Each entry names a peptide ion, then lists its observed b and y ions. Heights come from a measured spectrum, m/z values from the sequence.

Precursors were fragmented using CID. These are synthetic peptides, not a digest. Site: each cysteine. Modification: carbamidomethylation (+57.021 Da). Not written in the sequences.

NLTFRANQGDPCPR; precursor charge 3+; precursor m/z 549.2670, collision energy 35
ion 228.134: 90 b2+
ion 265.131: 40 y4++
ion 329.182: 20 b3+
ion 473.249: 40 b8++
ion 529.255: 170 y4+
ion 559.273: 50 b10++
ion 585.775: 20 y10++
ion 644.282: 10 y5+
ion 659.309: 190 y11++
ion 701.304: 80 y6+
ion 709.833: 1000 y12++

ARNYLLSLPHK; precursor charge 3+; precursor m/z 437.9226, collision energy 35
ion 147.113: 40 y1+
ion 228.146: 10 b2+
ion 247.658: 20 y4++
ion 253.130: 40 b4++
ion 284.172: 40 y2+
ion 291.174: 120 y5++
ion 309.672: 130 b5++
ion 342.188: 40 b3+
ion 347.716: 280 y6++
ion 366.214: 130 b6++
ion 381.224: 580 y3+
ion 404.258: 40 y7++
ion 409.730: 110 b7++
ion 466.272: 50 b8++
ion 494.309: 120 y4+
ion 505.252: 370 b4+
ion 542.811: 10 y9++
ion 581.341: 1000 y5+
ion 583.327: 180 b10++
ion 618.336: 680 b5+
ion 694.425: 530 y6+
ion 731.420: 130 b6+
ion 807.509: 10 y7+
ion 818.452: 90 b7+

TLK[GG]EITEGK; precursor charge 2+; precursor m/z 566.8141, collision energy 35
ion 204.134: 100 y2+
ion 215.139: 70 b2+
ion 333.177: 70 y3+
ion 434.225: 240 y4+
ion 457.277: 340 b3+
ion 459.748: 1000 y7++
ion 516.290: 130 y8++
ion 547.309: 130 y5+
ion 586.320: 60 b4+
ion 676.351: 450 y6+
ion 699.404: 130 b5+
ion 800.451: 70 b6+
ion 918.489: 490 y7+
ion 929.494: 120 b7+
ion 986.515: 30 b8+

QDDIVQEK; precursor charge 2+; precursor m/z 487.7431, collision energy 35
ion 147.113: 50 y1+
ion 244.093: 90 b2+
ion 276.155: 230 y2+
ion 359.120: 110 b3+
ion 366.200: 120 y6++
ion 404.214: 890 y3+
ion 423.714: 40 y7++
ion 472.204: 90 b4+
ion 503.282: 1000 y4+
ion 571.272: 60 b5+
ion 616.366: 90 y5+
ion 699.331: 70 b6+
ion 731.393: 330 y6+
ion 828.373: 80 b7+
ion 846.420: 60 y7+

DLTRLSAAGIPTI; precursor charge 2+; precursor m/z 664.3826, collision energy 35
ion 233.150: 20 y2+
ion 330.166: 470 b3+
ion 443.286: 20 y4+
ion 486.267: 30 b4+
ion 499.785: 20 b10++
ion 500.308: 20 y5+
ion 548.311: 30 b11++
ion 550.327: 30 y11++
ion 571.345: 40 y6+
ion 598.835: 120 b12++
ion 599.351: 90 b5+
ion 642.382: 40 y7+
ion 686.383: 40 b6+
ion 729.414: 20 y8+
ion 757.420: 60 b7+
ion 828.457: 60 b8+
ion 842.498: 30 y9+
ion 885.479: 30 b9+
ion 998.599: 1000 y10+
ion 1099.647: 10 y11+

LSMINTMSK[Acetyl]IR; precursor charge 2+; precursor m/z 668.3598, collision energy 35
ion 201.123: 20 b2+
ion 288.203: 160 y2+
ion 332.164: 160 b3+
ion 338.694: 10 y5++
ion 389.218: 20 y6++
ion 445.248: 230 b4+
ion 446.239: 130 y7++
ion 458.309: 230 y3+
ion 502.781: 90 y8++
ion 524.762: 30 b9++
ion 545.341: 700 y4+
ion 559.291: 320 b5+
ion 568.302: 390 y9++
ion 581.304: 50 b10++
ion 611.818: 110 y10++
ion 660.339: 850 b6+
ion 676.381: 370 y5+
ion 777.429: 610 y6+
ion 791.379: 140 b7+
ion 878.411: 50 b8+
ion 891.472: 1000 y7+
ion 1004.556: 270 y8+
ion 1048.517: 80 b9+
ion 1135.596: 70 y9+
ion 1161.601: 120 b10+
ion 1222.628: 10 y10+

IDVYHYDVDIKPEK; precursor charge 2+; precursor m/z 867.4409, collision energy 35
ion 276.155: 20 y2+
ion 328.187: 90 b3+
ion 373.208: 800 y3+
ion 453.703: 10 b7++
ion 472.258: 20 y8++
ion 491.250: 40 b4+
ion 501.303: 280 y4+
ion 560.751: 20 b9++
ion 614.387: 850 y5+
ion 617.293: 10 b10++
ion 622.320: 300 y10++
ion 628.309: 340 b5+
ion 703.851: 290 y11++
ion 729.414: 200 y6+
ion 753.385: 970 y12++
ion 791.372: 220 b6+
ion 794.388: 120 b13++
ion 810.899: 50 y13++
ion 828.483: 330 y7+
ion 906.399: 220 b7+
ion 943.509: 290 y8+
ion 1005.468: 330 b8+
ion 1106.573: 670 y9+
ion 1120.495: 1000 b9+
ion 1233.579: 650 b10+
ion 1243.632: 340 y10+
ion 1361.674: 540 b11+
ion 1406.695: 70 y11+
ion 1587.769: 20 b13+

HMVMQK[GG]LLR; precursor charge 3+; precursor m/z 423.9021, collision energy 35
ion 175.119: 150 y1+
ion 184.591: 20 b3++
ion 201.147: 10 y3++
ion 250.111: 20 b4++
ion 269.107: 80 b2+
ion 288.203: 350 y2+
ion 314.141: 20 b5++
ion 322.216: 100 y4++
ion 368.175: 130 b3+
ion 386.245: 1000 y5++
ion 401.287: 530 y3+
ion 435.210: 110 b6++
ion 451.766: 40 y6++
ion 491.752: 80 b7++
ion 499.216: 210 b4+
ion 501.300: 70 y7++
ion 548.294: 90 b8++
ion 566.820: 40 y8++
ion 627.274: 230 b5+
ion 643.425: 170 y4+
ion 771.484: 20 y5+